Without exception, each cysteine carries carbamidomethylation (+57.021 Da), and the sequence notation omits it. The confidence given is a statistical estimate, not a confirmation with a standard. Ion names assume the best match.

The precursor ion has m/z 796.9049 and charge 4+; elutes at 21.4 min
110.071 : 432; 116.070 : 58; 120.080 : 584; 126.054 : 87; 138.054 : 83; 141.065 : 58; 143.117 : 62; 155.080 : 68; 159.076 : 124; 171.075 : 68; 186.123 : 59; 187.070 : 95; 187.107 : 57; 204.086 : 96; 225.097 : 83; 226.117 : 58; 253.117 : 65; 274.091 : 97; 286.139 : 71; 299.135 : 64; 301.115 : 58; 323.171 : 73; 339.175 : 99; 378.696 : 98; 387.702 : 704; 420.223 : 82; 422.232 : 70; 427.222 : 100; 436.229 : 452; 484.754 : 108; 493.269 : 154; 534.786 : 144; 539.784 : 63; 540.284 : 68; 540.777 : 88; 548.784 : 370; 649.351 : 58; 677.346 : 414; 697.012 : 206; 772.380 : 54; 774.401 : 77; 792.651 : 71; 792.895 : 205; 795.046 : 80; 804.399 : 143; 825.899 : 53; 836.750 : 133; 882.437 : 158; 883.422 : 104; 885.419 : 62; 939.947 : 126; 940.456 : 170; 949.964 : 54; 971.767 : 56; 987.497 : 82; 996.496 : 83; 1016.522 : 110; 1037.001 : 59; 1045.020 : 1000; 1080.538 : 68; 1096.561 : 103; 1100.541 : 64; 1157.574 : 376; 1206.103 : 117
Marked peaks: 825.899 [y15++] | 882.437 [y16++] | 939.947 [y17++] | 996.496 [y18++] | 1045.020 [y19++] | 697.012 [y19+++] | 1157.574 [y21++] | 1206.103 [y22++] | 804.399 [y22+++] | 836.750 [y23+++] | 987.497 [y28+++] | 1016.522 [y29+++] | 225.097 [b2] | 677.346 [b7] | 339.175 [b7++] | 774.401 [b8] | 387.702 [b8++] | 436.229 [b9++] | 484.754 [b10++] | 1096.561 [b11] | 548.784 [b11++] | 1100.541 [y20-NH3++] | 378.696 [b8-H2O++] | 427.222 [b9-H2O++] | 539.784 [b11-H2O++] | 649.351 [a7] | 792.651 [parent-NH3++++] | 141.065 [int. SA-H2O] | 155.080 [int. PG] | 159.076 [int. SA] | 226.117 [int. PQ] | 323.171 [int. PPQ] | 420.223 [int. PPPQ] | 110.071 [immonium H] | 540.284 [b11-H2O++ iso1] | 792.895 [parent-NH3++++ iso1] | 940.456 [y17++ iso1]
Peptide: HSARPGAPPPQPLDLQHRAQAGANTRPCPS
Confidence: good
Mods: only the fixed ones
Formula: C134H214N48O41S
Mass error: +1.5 ppm
Intensity explained: 72%
Protein: Basement membrane-specific heparan sulfate proteoglycan core protein (HSPG2, P98160)
Location: 4362-4391
Protein's organism: Homo sapiens

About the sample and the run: In terms of species, the sample is from Homo sapiens. Conditions of this sample: material: urine; clinical group: healthy; extract: endogenous peptide fraction (ultrafiltrate); fraction: fraction 7-9; method: LC-MS/MS, Q Exactive. These are HCD spectra.